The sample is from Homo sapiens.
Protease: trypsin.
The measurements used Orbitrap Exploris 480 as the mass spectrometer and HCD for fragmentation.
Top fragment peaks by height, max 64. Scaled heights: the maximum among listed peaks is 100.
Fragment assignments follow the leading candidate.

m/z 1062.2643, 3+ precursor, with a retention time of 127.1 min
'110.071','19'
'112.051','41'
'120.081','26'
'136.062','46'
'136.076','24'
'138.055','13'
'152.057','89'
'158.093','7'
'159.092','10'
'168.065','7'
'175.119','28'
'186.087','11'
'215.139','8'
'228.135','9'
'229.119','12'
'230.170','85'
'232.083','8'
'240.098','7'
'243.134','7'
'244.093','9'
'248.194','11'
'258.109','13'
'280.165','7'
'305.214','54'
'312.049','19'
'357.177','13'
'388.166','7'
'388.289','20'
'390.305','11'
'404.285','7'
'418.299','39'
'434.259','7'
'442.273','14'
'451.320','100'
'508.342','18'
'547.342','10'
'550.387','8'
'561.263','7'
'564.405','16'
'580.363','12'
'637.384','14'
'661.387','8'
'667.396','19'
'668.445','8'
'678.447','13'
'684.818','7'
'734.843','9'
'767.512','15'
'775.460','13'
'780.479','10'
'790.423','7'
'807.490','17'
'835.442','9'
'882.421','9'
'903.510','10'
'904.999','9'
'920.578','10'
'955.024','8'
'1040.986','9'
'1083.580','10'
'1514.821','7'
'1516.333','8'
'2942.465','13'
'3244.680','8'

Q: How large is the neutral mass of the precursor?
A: 3183.771 Da; that is (m/z − 1.00728) times 3.

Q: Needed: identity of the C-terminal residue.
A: It is lysine (K).

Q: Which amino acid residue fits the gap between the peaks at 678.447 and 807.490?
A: The two peaks differ by 129.043; this matches glutamate (E), residue mass 129.043.

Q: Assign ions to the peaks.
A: {"y1": 451.320, "y2": 564.405, "y3": 678.447, "y4": 807.490, "y5": 920.578, "b1": 418.299, "b3": 661.387, "b4": 790.423, "b5": 903.510, "b8 2+": 775.460, "b11 2+": 955.024, "b13 2+": 1083.580, "a1": 390.305, "int QEV": 357.177, "tag ion": 305.214}

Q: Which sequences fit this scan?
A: (tmtpro)-LNEELK(tmtpro)VDEETQEVLENLK(tmtpro), near certain, 98%

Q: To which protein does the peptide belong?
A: 45 kDa calcium-binding protein (SDF4, Q9BRK5), residues 183 to 201.